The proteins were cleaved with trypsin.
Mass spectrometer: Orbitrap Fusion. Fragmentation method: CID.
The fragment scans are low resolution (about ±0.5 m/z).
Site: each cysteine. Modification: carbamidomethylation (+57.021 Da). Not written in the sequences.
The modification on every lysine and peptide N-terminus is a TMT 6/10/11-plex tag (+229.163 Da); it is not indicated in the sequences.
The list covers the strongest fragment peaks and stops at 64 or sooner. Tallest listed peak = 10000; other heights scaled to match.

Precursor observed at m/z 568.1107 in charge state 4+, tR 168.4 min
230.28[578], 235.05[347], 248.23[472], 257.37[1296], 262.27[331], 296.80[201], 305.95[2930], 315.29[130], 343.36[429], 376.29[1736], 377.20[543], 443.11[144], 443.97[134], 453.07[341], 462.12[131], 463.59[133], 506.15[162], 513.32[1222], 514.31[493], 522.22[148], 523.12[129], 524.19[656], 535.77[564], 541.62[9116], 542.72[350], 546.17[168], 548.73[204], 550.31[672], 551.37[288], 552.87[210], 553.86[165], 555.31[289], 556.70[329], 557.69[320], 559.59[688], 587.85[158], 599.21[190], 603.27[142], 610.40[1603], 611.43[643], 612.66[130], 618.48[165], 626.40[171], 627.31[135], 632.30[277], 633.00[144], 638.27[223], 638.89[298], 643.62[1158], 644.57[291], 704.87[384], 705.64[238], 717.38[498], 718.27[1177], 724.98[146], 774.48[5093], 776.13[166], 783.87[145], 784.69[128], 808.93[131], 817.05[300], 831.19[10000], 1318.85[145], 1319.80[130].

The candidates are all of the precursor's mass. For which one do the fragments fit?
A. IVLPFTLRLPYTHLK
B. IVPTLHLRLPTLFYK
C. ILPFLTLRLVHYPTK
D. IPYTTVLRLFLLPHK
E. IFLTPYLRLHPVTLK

The answer is D, IPYTTVLRLFLLPHK.

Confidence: 99%
Peak identities: y2(2+) 257.37; y3(2+) 305.95; b1 343.36; y1 376.29; y1 iso1 377.20; y2 513.32; y2 iso1 514.31; y7(2+) 548.73; y3 610.40; y3 iso1 611.43; b10(2+) 717.38; b11(2+) 774.48